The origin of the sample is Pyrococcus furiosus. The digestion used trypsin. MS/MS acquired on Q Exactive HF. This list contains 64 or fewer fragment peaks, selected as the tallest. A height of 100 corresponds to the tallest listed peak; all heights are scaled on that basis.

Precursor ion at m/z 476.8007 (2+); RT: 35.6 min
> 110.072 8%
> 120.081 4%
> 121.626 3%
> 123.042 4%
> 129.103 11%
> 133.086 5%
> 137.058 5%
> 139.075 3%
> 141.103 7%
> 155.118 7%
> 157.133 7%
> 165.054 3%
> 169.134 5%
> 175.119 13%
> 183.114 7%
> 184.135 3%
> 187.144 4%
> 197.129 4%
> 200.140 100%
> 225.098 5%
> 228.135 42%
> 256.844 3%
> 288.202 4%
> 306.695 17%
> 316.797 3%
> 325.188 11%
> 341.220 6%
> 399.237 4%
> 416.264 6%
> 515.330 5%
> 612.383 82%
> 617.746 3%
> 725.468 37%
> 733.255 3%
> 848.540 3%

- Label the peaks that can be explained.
  175.119: y1 +R
288.202: y2 +I
416.264: y3 +Q
515.330: y4 +V
612.383: y5 +P
306.695: y5²⁺
725.468: y6 +L
228.135: b2 +NI
341.220: b3 +L
399.237: y3-NH3
200.140: a2
169.134: PV-CO internal
197.129: PV internal
325.188: PVQ internal

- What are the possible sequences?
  {"NILPVQIR": "very high, 99%"}

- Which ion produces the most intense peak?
  m/z 200.140 corresponds to a2, i.e. the first 2 residues (NI), charge 1+, minus CO.

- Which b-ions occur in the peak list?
  b2 and b3.